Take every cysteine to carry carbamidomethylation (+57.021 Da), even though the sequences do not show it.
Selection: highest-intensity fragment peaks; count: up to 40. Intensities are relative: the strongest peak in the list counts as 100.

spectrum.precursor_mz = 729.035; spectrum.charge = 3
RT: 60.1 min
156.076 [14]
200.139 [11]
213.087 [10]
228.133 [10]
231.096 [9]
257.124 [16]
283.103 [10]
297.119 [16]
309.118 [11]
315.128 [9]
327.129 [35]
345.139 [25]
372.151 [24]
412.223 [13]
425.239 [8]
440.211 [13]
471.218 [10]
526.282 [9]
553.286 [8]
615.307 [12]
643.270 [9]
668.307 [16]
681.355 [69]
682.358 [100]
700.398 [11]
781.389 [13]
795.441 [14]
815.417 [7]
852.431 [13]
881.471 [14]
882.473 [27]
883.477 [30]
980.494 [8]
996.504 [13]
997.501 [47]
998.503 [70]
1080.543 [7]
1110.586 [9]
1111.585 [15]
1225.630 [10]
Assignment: EGQIQSVVTYDLALDSGRPH (prob. 0.90)
PTMs: none | Molecular formula: C94H149N27O33 | Monoisotopic mass: 2184.0811 Da | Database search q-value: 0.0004 | Protein: Integrin alpha-M (ITGAM, P11215) | Residues: 667-686 | Taxon: Homo sapiens | Observed mass: 2184.083 Da | Peptide ends: one end was not made by the enzyme
Fragment assignments: y1 +H 156.076, y5 553.286, y6 +D 668.307, y7 +L 781.389, y8 +A 852.431, y10 +DL 1080.543, y15 2+ 815.417, b3 +EGQ 315.128, b3-H2O 297.119

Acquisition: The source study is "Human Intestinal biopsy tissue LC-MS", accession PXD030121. Organism of origin: Homo sapiens. Sample details: material: colon biopsy tissue; clinical group: severe ulcerative colitis; treatment: none (no infliximab history). Digest: trypsin. Run on Orbitrap Exploris 480, fragmented with HCD.